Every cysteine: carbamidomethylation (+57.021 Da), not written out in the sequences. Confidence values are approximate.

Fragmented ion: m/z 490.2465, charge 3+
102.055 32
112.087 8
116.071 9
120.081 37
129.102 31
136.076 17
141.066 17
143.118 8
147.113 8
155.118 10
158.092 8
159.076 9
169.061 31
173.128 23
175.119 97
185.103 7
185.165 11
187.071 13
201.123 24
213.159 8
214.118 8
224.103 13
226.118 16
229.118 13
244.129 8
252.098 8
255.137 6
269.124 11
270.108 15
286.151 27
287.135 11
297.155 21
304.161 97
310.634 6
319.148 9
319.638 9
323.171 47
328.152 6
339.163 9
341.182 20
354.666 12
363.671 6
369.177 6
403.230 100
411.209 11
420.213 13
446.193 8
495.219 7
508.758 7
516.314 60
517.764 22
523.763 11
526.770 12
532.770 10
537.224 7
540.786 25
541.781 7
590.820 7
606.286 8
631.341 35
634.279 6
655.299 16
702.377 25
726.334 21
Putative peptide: EGTVGSVIADLVER plus an aluminium ion in place of three protons (+23.958 Da), site not determined - 0.90
Protein: Methyl-coenzyme M reductase I subunit beta (mcrB, O27236); Protein's organism: Methanothermobacter thermautotrophicus; Neutral mass: 1467.718 Da
Peaks accounted for:
a_1 102.055
immonium R-NH3 112.087
y_1-NH3 158.092
a_2 159.076
b_2-H2O 169.061
TV-CO internal 173.128
y_1 175.119
VI-CO internal 185.165
b_2 187.071
TV internal 201.123
VI internal 213.159
VGS-H2O internal 226.118
VE internal 229.118
VGS internal 244.129
b_3-H2O 270.108
y_2-H2O 286.151
y_2-NH3 287.135
y_2 304.161
y_5-H2O++ 319.148
y_5-NH3++ 319.638
y_5++ 328.152
y_6-H2O++ 354.666
y_6++ 363.671
b_4-H2O 369.177
y_3 403.230
y_7-H2O++ 411.209
y_7++ 420.213
y_4 516.314
y_10-H2O++ 532.770
y_5 655.299
y_6 726.334

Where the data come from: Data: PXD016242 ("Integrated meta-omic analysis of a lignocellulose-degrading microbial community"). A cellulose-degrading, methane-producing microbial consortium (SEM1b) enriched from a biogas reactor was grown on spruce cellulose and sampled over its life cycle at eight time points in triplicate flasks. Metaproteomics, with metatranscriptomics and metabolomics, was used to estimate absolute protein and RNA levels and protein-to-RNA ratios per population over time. The sample was digested using trypsin. How were the spectra acquired? On Q Exactive, using HCD.